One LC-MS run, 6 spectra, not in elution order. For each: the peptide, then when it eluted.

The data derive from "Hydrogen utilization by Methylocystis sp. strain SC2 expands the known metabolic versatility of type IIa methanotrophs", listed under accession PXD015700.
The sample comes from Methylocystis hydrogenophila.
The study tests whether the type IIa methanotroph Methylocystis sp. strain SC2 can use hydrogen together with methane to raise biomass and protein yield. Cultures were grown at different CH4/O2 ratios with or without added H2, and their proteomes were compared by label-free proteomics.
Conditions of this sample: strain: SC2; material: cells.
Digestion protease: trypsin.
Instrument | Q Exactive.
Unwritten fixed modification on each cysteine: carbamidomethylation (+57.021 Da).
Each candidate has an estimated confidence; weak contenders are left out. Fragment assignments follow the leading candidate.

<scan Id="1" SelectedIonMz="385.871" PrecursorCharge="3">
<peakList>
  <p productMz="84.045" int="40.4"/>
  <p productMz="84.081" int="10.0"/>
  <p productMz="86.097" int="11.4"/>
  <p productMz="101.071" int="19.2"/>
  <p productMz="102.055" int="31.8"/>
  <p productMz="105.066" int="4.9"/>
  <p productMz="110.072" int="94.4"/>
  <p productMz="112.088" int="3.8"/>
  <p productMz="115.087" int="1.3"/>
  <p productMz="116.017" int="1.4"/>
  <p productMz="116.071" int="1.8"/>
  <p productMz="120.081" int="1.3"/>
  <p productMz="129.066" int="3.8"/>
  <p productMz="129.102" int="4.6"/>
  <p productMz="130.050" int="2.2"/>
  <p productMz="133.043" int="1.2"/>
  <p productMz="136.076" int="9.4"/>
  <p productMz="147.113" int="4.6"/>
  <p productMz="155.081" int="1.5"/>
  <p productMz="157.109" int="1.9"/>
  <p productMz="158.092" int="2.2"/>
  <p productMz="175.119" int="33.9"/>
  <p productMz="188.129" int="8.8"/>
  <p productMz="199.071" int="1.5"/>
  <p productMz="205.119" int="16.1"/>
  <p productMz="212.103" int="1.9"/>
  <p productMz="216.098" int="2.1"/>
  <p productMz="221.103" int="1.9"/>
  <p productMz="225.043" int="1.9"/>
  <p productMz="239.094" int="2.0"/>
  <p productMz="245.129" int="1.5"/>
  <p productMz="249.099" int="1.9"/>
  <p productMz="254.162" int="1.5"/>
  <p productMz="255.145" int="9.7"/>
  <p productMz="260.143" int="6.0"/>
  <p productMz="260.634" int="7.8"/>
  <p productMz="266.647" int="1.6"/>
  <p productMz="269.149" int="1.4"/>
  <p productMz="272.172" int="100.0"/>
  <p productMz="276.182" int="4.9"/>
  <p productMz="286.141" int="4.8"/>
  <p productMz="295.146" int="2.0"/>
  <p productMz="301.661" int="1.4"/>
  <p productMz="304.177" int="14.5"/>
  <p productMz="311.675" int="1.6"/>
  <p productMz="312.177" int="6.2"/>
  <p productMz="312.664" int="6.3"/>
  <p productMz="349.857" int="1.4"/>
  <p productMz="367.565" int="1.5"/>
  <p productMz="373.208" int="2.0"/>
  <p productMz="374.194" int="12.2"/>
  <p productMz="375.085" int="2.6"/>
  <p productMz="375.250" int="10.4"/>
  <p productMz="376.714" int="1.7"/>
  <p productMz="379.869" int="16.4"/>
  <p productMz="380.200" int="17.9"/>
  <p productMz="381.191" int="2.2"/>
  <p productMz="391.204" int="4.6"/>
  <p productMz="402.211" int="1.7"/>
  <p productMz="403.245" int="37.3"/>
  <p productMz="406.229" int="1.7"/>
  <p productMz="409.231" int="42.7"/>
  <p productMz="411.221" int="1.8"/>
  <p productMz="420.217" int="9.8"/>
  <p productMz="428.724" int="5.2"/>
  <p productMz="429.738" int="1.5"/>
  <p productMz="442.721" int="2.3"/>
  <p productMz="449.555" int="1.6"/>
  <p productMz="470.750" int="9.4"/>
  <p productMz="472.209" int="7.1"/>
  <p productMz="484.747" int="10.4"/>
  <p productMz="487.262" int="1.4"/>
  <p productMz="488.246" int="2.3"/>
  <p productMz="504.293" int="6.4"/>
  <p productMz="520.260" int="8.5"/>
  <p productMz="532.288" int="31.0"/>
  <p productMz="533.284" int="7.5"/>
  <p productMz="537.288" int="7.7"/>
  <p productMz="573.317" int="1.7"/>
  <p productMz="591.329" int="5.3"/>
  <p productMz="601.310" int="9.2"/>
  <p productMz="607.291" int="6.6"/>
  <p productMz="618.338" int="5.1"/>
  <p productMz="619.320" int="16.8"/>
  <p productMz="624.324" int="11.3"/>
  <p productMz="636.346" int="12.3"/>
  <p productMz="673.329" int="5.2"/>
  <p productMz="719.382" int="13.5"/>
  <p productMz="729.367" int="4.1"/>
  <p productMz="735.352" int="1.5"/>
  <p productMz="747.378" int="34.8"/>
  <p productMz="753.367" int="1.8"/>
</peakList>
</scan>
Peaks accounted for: 175.119 = y1 +R, 272.172 = y2 +P, 409.231 = y3 +H, 205.119 = y3^2, 537.288 = y4 +Q, 269.149 = y4^2, 624.324 = y5 +S, 312.664 = y5^2, 753.367 = y6 +E, 304.177 = b2 +RF, 403.245 = b3 +V, 532.288 = b4 +E, 266.647 = b4^2, 619.320 = b5 +S, 747.378 = b6 +Q, 374.194 = b6^2, 442.721 = b7^2 +H, 157.109 = y1-H2O, 158.092 = y1-NH3, 254.162 = y2-H2O, 255.145 = y2-NH3, 520.260 = y4-NH3, 260.634 = y4-NH3^2, 607.291 = y5-NH3, 735.352 = y6-H2O, 601.310 = b5-H2O, 729.367 = b6-H2O, 276.182 = a2, 375.250 = a3, 504.293 = a4, 591.329 = a5, 719.382 = a6, 379.869 = p-H2O^3, 380.200 = p-NH3^3, 216.098 = SQ internal, 84.045 = immonium E-H2O, 101.071 = immonium Q, 102.055 = immonium E, 110.072 = immonium H, 112.088 = immonium R-NH3, 120.081 = immonium F
Candidate: RFVESQHPR, near certain
RT: 10.8 min

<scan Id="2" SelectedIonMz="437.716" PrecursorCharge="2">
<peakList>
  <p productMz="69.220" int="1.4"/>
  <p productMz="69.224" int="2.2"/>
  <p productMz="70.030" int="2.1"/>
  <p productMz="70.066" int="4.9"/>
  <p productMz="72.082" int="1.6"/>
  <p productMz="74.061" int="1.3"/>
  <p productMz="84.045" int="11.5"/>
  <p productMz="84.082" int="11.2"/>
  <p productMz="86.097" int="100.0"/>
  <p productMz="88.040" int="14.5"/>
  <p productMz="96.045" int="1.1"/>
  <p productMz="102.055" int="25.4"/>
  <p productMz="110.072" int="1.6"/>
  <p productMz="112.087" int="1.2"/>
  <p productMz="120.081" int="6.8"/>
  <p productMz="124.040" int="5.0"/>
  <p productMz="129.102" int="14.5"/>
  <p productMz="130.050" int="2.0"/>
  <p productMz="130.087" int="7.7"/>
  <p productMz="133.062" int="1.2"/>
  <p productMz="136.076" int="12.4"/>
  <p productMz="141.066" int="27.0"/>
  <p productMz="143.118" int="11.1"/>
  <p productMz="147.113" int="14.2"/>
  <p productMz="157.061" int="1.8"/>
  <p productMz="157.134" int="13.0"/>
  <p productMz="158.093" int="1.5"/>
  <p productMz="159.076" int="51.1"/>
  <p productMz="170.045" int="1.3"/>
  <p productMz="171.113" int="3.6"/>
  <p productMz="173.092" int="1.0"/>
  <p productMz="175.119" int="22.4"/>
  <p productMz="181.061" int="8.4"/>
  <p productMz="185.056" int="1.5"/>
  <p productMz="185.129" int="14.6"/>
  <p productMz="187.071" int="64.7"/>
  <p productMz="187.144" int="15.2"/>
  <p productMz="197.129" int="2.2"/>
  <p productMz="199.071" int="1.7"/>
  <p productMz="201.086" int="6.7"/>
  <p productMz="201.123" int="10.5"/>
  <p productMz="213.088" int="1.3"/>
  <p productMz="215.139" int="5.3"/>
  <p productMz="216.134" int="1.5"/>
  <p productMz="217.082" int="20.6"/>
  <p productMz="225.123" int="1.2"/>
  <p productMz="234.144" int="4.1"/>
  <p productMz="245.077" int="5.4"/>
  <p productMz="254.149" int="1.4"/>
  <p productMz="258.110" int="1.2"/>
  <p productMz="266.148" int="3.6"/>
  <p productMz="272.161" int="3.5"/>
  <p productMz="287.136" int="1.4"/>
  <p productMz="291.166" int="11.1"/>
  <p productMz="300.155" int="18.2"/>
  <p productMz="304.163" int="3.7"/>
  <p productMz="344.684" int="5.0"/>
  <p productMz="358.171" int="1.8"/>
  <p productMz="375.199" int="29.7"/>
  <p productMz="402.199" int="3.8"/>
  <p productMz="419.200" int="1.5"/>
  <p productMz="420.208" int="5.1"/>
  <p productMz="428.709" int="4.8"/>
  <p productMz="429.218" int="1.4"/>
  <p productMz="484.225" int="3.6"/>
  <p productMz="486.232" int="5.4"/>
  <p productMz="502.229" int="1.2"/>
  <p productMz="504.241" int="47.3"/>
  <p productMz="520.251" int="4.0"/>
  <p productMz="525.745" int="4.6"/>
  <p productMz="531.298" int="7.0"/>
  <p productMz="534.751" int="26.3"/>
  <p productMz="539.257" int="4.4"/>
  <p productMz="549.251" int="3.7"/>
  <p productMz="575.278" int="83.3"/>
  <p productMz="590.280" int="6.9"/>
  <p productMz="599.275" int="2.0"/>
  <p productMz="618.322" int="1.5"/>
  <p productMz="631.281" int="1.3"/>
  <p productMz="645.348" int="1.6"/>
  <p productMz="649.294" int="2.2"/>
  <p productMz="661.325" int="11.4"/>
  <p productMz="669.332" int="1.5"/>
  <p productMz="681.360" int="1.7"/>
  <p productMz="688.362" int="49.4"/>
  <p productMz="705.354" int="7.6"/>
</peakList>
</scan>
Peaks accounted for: 175.119 = y1 +R, 304.163 = y2 +E, 375.199 = y3 +A, 504.241 = y4 +E, 575.278 = y5 +A, 688.362 = y6 +L, 344.684 = y6^2, 187.071 = b2 +GE, 300.155 = b3 +L, 158.093 = y1-NH3, 287.136 = y2-NH3, 358.171 = y3-NH3, 486.232 = y4-H2O, 159.076 = a2, 272.161 = a3, 428.709 = p-H2O^2, 157.134 = LA-CO internal, 173.092 = AE-CO internal, 185.129 = LA internal, 201.086 = AE internal, 84.045 = immonium E-H2O, 86.097 = immonium L/I, 102.055 = immonium E, 112.087 = immonium R-NH3
Candidate: GELAEAER, near certain
RT: 18.0 min

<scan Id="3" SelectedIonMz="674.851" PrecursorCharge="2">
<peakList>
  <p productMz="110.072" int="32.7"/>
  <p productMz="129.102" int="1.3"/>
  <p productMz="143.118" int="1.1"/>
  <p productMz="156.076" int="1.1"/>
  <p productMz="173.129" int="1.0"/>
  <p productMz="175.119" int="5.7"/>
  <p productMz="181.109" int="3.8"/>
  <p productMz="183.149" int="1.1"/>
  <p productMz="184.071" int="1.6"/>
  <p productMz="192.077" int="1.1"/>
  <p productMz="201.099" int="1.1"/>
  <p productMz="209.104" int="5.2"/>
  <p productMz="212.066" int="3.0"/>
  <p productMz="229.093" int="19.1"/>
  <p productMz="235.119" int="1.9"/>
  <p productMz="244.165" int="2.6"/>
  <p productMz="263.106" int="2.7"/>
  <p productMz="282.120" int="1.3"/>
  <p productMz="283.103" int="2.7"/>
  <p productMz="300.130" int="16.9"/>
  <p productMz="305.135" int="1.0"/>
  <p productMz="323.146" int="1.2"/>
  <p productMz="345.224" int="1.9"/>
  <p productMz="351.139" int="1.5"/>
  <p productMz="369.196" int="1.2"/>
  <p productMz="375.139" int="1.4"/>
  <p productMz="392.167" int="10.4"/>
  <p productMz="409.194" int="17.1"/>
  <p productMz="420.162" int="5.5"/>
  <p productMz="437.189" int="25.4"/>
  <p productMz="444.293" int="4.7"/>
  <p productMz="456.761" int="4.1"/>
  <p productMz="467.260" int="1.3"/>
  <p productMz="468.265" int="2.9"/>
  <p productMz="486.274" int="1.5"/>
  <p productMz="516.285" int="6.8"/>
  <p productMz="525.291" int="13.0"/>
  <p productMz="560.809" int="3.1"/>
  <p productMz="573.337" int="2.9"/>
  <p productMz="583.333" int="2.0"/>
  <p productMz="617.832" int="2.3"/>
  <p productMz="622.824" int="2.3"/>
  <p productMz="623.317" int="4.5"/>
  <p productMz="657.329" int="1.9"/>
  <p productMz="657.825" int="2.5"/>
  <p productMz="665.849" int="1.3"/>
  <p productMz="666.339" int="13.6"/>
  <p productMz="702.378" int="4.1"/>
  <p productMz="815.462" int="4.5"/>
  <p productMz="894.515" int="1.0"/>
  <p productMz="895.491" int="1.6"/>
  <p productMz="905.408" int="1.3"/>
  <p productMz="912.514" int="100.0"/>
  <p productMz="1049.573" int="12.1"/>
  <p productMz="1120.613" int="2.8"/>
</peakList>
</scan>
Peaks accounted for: 175.119 = y1 +R, 345.224 = y3 +GL, 444.293 = y4 +V, 573.337 = y5 +E, 702.378 = y6 +E, 815.462 = y7 +I, 912.514 = y8 +P, 456.761 = y8^2, 1049.573 = y9 +H, 525.291 = y9^2, 1120.613 = y10 +A, 560.809 = y10^2, 617.832 = y11^2 +N, 229.093 = b2 +NN, 300.130 = b3 +A, 437.189 = b4 +H, 905.408 = b8, 895.491 = y8-NH3, 516.285 = y9-H2O^2, 212.066 = b2-NH3, 282.120 = b3-H2O, 283.103 = b3-NH3, 420.162 = b4-NH3, 201.099 = a2, 409.194 = a4, 665.849 = p-H2O^2, 666.339 = p-NH3^2, 181.109 = AH-CO internal, 209.104 = AH internal, 235.119 = HP internal, 323.146 = NAH internal, 110.072 = immonium H
Candidate: NNAHPIEEVGLR, near certain
RT: 37.2 min

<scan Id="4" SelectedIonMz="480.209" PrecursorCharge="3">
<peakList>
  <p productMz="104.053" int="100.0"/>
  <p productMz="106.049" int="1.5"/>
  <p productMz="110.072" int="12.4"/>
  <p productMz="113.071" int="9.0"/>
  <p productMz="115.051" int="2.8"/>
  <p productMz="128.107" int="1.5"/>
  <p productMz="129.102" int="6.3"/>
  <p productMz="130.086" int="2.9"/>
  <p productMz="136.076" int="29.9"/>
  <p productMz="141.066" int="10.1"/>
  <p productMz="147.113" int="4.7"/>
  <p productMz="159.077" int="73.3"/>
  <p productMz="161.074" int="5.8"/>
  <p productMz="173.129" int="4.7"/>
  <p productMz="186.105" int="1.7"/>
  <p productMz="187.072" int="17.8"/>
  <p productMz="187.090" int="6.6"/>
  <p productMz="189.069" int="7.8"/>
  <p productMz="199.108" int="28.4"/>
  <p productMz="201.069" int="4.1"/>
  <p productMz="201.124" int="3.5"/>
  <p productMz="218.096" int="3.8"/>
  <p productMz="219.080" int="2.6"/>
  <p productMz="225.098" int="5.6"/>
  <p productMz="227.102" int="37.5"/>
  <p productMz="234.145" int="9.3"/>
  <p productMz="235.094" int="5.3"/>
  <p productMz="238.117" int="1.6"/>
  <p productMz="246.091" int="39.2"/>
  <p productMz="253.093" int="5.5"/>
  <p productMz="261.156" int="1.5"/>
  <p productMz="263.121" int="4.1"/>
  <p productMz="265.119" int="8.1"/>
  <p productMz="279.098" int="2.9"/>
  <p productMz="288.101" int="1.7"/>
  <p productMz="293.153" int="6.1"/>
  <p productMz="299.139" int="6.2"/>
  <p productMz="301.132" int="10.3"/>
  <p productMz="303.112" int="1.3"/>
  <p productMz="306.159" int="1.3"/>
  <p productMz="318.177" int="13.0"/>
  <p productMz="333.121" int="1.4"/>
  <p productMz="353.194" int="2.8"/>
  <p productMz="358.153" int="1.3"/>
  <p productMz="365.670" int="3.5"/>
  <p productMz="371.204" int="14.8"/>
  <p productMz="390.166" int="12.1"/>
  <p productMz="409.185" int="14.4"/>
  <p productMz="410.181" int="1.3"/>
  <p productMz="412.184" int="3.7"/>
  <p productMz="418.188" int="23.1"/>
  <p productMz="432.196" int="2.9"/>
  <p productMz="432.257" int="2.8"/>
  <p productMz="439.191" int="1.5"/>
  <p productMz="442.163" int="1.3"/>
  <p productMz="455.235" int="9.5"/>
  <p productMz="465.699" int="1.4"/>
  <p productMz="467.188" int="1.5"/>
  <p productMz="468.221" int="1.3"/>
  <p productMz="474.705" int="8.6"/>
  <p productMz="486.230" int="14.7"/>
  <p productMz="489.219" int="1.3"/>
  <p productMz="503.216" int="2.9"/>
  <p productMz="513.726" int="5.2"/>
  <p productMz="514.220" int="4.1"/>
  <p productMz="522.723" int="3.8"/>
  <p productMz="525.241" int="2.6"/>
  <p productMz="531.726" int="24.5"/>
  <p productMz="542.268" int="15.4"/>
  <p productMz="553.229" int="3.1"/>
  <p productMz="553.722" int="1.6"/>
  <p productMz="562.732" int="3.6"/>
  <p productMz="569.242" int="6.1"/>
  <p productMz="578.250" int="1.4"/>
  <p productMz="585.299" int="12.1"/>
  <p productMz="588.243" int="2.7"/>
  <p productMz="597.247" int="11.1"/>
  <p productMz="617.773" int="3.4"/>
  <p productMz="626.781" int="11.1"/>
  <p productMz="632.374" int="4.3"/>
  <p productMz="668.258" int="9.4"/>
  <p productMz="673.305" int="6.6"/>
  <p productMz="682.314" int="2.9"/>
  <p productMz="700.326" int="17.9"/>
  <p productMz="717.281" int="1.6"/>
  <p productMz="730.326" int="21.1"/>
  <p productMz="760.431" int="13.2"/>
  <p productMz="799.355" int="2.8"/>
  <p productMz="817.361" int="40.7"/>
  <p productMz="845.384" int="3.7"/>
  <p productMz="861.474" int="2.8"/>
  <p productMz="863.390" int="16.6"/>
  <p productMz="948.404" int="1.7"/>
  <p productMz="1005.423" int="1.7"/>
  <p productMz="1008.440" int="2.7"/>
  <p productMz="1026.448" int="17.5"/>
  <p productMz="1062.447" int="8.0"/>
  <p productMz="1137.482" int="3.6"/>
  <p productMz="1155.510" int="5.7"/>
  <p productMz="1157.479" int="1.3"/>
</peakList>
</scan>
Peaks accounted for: 147.113 = y1 +K, 234.145 = y2 +S, 371.204 = y3 +H, 186.105 = y3^2, 486.230 = y4 +D, 585.299 = y5 +V, 293.153 = y5^2, 700.326 = y6 +D, 863.390 = y7 +Y, 432.196 = y7^2, 1026.448 = y8 +Y, 513.726 = y8^2, 578.250 = y9^2 +E, 626.781 = y10^2 +P, 418.188 = y10^3, 187.072 = b2 +DA, 129.102 = y1-H2O, 130.086 = y1-NH3, 353.194 = y3-H2O, 468.221 = y4-H2O, 682.314 = y6-H2O, 845.384 = y7-H2O, 1008.440 = y8-H2O, 1137.482 = y9-H2O, 569.242 = y9-H2O^2, 617.773 = y10-H2O^2, 159.077 = a2, 390.166 = PEY internal, 439.191 = VDHS internal, 442.163 = YYD internal, 467.188 = DVDH internal, 553.229 = PEYY internal, 668.258 = PEYYD internal, 110.072 = immonium H, 136.076 = immonium Y
Candidate: DAPEYYDVDHSK, near certain
RT: 31.5 min

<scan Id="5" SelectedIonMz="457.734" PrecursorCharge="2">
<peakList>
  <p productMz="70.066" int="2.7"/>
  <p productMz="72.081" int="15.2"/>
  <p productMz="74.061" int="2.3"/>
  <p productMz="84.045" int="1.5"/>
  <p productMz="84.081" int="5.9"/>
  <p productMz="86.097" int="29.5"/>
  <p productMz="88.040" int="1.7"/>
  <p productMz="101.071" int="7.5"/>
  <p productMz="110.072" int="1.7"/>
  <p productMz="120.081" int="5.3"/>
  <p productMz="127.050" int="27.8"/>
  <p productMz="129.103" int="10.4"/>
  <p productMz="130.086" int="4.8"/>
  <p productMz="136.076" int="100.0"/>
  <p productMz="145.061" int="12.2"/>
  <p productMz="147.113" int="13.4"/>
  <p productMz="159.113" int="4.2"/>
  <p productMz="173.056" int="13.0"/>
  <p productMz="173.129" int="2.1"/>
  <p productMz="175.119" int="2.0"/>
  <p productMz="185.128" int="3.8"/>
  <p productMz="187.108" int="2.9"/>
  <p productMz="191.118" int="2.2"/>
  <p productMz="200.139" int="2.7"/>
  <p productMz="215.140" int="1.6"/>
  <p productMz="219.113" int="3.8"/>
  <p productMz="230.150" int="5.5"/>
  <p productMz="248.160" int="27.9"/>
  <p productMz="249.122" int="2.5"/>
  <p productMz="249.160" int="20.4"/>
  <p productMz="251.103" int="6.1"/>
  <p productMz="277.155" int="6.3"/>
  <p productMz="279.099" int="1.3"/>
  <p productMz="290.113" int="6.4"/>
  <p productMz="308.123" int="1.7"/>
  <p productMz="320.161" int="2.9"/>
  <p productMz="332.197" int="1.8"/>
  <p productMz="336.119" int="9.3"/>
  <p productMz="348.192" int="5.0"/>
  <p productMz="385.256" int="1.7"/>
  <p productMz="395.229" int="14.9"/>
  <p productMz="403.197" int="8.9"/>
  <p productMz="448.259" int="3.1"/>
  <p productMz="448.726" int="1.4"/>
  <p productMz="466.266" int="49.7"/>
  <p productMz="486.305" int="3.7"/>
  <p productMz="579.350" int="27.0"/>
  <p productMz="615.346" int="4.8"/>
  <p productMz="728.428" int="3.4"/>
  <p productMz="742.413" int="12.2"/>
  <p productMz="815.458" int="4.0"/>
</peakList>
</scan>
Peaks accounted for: 147.113 = y1 +K, 248.160 = y2 +T, 395.229 = y3 +F, 466.266 = y4 +A, 579.350 = y5 +I, 742.413 = y6 +Y, 173.056 = b2 +GD, 336.119 = b3 +Y, 129.103 = y1-H2O, 130.086 = y1-NH3, 230.150 = y2-H2O, 448.259 = y4-H2O, 145.061 = a2, 308.123 = a3, 448.726 = p-H2O^2, 185.128 = IA internal, 191.118 = AF-CO internal, 219.113 = AF internal, 249.122 = FT internal, 249.160 = YI-CO internal, 251.103 = DY-CO internal, 277.155 = YI internal, 279.099 = DY internal, 320.161 = AFT internal, 332.197 = IAF internal, 348.192 = YIA internal, 74.061 = immonium T, 84.081 = immonium K-NH3, 86.097 = immonium L/I, 88.040 = immonium D, 120.081 = immonium F, 136.076 = immonium Y
Candidate: GDYIAFTK, near certain
RT: 48.8 min

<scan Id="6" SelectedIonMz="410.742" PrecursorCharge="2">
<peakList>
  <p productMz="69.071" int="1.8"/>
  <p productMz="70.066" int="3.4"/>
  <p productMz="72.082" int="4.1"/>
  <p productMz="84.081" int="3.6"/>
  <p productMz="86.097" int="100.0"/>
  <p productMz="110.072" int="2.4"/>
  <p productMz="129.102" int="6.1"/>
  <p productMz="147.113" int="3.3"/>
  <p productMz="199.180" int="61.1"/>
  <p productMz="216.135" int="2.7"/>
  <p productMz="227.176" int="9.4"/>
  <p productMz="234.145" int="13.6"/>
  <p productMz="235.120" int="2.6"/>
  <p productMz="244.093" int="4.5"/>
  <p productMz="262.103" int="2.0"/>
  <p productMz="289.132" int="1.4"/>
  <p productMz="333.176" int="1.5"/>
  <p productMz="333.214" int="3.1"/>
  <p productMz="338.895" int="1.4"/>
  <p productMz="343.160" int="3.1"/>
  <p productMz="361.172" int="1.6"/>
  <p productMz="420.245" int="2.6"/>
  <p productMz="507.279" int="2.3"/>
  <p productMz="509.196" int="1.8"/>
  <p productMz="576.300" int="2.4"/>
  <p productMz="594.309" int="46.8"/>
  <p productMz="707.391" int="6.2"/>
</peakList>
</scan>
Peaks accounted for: 147.113 = y1 +K, 234.145 = y2 +S, 333.214 = y3 +V, 420.245 = y4 +S, 507.279 = y5 +S, 594.309 = y6 +S, 707.391 = y7 +I, 227.176 = b2 +LI, 129.102 = y1-H2O, 216.135 = y2-H2O, 576.300 = y6-H2O, 199.180 = a2, 244.093 = SSS-H2O internal, 262.103 = SSS internal, 361.172 = SSSV internal, 72.082 = immonium V, 84.081 = immonium K-NH3, 86.097 = immonium L/I
Candidate: LISSSVSK, near certain
RT: 20.8 min